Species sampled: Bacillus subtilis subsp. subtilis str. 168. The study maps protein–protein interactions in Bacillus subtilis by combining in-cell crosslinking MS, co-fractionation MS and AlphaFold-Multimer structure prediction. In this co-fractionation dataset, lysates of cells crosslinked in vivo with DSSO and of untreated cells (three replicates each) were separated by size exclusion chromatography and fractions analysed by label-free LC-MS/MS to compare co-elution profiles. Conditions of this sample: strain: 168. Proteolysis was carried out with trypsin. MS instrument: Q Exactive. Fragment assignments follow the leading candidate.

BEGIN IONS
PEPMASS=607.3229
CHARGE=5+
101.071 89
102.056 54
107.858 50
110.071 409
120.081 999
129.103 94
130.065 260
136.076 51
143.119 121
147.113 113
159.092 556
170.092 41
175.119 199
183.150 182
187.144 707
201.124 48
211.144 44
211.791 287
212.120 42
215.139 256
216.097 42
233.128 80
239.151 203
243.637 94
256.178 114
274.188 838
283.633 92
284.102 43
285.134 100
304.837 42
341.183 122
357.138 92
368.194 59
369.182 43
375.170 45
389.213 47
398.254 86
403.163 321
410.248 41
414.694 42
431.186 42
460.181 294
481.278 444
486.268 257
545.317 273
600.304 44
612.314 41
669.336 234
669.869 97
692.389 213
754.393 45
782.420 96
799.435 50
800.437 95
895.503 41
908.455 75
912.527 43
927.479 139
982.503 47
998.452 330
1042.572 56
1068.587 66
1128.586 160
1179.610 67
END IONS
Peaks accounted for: 102.056 -> E immonium, 110.071 -> H immonium, 120.081 -> b2-NH3^2+, 136.076 -> Y immonium, 159.092 -> W immonium, 175.119 -> y1, 183.150 -> internal PL-CO, 211.144 -> internal PL, 239.151 -> b2-NH3, 243.637 -> y4^2+, 256.178 -> b2, 274.188 -> y2, 285.134 -> internal FH, 357.138 -> internal PGSD, 389.213 -> y3, 410.248 -> b4, 486.268 -> y4, 600.304 -> y5, 612.314 -> b6, 669.336 -> b7, 782.420 -> b8, 895.503 -> b9, 927.479 -> y16^2+, 1042.572 -> b10, 1179.610 -> b11
Putative IDs:
- VRPGSDGLLFHPYLAGERAPLWNPDVR [99%]
PTMs: none; Matched intensity: 48%; Cleavages seen: 13 of 26; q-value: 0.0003; Residues the ladder does not order: V1-R2, P3-G4, S5-D6, P12-W22